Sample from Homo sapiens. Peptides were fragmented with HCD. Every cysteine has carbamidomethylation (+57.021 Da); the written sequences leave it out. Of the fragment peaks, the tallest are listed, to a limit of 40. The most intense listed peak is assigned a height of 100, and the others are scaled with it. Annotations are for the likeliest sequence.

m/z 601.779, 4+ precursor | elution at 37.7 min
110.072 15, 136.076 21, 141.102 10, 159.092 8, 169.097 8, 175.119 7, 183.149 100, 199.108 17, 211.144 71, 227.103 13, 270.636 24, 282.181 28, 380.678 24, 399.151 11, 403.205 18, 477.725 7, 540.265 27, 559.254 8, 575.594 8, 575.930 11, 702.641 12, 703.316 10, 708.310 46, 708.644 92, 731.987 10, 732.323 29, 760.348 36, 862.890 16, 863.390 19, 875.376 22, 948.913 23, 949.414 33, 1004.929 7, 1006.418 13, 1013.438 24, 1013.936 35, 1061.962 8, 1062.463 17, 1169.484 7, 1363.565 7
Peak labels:
- y1 +R, 175.119
- y3 +NN, 403.205
- y4 +H, 540.265
- y4^2+, 270.636
- y6 +GY, 760.348
- y6^2+, 380.678
- y7 +D, 875.376
- y8 +M, 1006.418
- y9 +Y, 1169.484
- y13^2+, 862.890
- y13^3+, 575.594
- y15^2+ +GD, 948.913
- y16^2+ +E, 1013.438
- y17^2+ +P, 1061.962
- y17^3+, 708.310
- y18^3+ +A, 731.987
- b2 +PL, 211.144
- b3 +A, 282.181
- y16-NH3^2+, 1004.929
- a2, 183.149
- int(AP-CO), 141.102
- int(AP), 169.097
- int(PE-CO), 199.108
- int(PE), 227.103
- int(PEGD), 399.151
- imm. H, 110.072
- imm. Y, 136.076
- imm. W, 159.092
- y13^3+ iso1, 575.930
- y17^3+ iso1, 708.644
- y13^2+ iso1, 863.390
- y15^2+ iso1, 949.414
- y16^2+ iso1, 1013.936
- y17^2+ iso1, 1062.463
Candidates, best first:
#1 PLAPEGDNRVWYMDGYHNNR, probability 99%
Theoretical neutral mass: 2403.0815 Da
Intensity explained: 92%
Taxon: Homo sapiens